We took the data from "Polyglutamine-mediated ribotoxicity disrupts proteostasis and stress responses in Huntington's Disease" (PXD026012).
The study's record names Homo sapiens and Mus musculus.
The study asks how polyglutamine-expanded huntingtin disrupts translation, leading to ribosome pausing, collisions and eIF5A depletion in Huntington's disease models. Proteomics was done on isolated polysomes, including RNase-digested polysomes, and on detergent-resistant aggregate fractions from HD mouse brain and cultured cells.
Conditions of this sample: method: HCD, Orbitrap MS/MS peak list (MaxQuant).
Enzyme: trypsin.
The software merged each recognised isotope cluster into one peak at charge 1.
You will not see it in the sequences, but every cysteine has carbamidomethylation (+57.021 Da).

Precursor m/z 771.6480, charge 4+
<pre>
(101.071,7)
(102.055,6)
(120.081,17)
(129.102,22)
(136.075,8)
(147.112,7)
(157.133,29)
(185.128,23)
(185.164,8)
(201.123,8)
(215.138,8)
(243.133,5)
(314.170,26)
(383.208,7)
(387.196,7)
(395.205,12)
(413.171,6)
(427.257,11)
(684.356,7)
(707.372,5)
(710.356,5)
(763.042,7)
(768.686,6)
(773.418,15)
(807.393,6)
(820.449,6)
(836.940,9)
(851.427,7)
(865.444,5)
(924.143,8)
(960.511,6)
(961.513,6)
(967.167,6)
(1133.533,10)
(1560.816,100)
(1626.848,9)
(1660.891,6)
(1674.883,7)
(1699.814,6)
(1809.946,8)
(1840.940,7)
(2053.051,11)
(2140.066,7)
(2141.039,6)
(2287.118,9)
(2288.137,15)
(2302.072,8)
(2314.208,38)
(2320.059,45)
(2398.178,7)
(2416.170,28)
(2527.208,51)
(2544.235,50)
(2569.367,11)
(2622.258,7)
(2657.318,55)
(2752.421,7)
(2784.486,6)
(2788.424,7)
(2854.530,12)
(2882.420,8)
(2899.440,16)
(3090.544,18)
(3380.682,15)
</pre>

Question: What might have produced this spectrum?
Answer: AIELLQEFSDQHPENAAEIKLTM[Oxidation]AQLK [0.99]

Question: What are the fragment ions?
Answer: {"101.071": "imm(Q)", "102.055": "imm(E)", "120.081": "imm(F)", "129.102": "y1-H2O", "147.112": "y1", "157.133": "a2", "185.128": "b2", "215.138": "internal-LT", "243.133": "internal-IE", "314.170": "b3", "427.257": "b4", "707.372": "y6", "763.042": "y20(3+)", "820.449": "y7", "836.940": "y15(2+)", "924.143": "y24(3+)", "960.511": "y17-H2O(2+)", "1809.946": "y16", "2053.051": "y18", "2140.066": "y19", "2287.118": "y20", "2288.137": "y20+i", "2398.178": "y21-H2O", "2416.170": "y21", "2527.208": "y22-NH3", "2544.235": "y22", "2657.318": "y23", "2752.421": "y24-H2O", "2882.420": "y25-NH3", "2899.440": "y25"}